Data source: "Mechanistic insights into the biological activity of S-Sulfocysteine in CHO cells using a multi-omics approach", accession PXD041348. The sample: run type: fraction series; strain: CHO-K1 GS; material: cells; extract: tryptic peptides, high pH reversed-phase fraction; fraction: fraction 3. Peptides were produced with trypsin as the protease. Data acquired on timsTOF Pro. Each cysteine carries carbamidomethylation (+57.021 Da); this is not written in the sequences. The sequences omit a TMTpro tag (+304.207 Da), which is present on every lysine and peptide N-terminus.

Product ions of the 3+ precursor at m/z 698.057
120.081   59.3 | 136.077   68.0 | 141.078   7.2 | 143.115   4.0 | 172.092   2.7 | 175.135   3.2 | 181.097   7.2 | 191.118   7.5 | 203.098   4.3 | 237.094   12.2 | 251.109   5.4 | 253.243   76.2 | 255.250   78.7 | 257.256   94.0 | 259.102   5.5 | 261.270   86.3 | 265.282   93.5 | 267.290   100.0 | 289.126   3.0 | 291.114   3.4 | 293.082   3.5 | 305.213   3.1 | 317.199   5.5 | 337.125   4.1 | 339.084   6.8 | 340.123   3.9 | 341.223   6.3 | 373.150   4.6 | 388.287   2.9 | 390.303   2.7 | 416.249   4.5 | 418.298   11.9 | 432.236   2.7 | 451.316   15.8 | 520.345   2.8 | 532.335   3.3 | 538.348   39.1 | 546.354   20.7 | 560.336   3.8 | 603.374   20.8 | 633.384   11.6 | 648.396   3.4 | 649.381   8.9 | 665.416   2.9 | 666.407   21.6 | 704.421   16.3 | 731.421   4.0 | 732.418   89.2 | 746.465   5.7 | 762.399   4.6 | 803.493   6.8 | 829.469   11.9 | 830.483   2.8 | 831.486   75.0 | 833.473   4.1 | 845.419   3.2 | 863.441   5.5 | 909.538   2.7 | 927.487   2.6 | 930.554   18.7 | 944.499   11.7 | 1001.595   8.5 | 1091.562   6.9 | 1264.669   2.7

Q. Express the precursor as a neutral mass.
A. Take the m/z, subtract 1.00728, multiply what remains by 3, and you get 2091.149 Da.

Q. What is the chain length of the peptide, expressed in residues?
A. The peptide has 13 residues.

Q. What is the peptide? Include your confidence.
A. LQGEVVAFDYQSK
Reliability: 99%
Other possibilities: none close

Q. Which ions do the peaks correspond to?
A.
* 120.081 = immonium F
* 136.077 = immonium Y
* 305.213 = tag ion
* 390.303 = a1
* 418.298 = b1
* 451.316 = y1
* 538.348 = y2
* 546.354 = b2
* 603.374 = b3
* 648.396 = y3-H2O
* 649.381 = y3-NH3
* 666.407 = y3
* 704.421 = a4
* 732.418 = b4
* 803.493 = a5
* 829.469 = y4
* 831.486 = b5
* 930.554 = b6
* 944.499 = y5
* 1001.595 = b7
* 1091.562 = y6